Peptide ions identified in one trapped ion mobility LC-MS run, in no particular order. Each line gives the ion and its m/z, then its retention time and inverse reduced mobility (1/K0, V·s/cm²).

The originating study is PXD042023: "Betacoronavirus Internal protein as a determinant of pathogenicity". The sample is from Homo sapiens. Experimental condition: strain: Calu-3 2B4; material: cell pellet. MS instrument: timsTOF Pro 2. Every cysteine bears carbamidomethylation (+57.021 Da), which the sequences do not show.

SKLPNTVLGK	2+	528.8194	18.1	0.853
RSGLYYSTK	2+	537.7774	11.0	0.849
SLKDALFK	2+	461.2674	25.3	0.808
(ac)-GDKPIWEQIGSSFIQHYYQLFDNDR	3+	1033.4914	57.8	1.076
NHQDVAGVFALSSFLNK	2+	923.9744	46.2	1.137
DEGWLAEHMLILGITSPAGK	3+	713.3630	51.8	0.963
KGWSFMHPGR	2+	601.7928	20.5	0.909
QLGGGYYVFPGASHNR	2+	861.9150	30.9	1.126
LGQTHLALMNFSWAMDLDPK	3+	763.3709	50.8	0.919
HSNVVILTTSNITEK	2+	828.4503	28.3	1.080
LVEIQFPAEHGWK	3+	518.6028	38.9	0.823
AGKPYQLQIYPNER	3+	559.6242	27.5	0.846
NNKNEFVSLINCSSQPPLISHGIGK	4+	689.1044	40.4	0.949
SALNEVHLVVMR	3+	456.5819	35.1	0.820
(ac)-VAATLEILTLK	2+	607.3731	48.3	0.920
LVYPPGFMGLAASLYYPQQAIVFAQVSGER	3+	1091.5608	57.6	1.126
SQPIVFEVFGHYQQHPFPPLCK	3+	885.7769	45.8	1.072
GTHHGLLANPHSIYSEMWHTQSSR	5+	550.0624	30.0	0.878
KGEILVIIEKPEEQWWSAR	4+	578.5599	43.8	0.856
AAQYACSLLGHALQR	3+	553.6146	34.2	0.856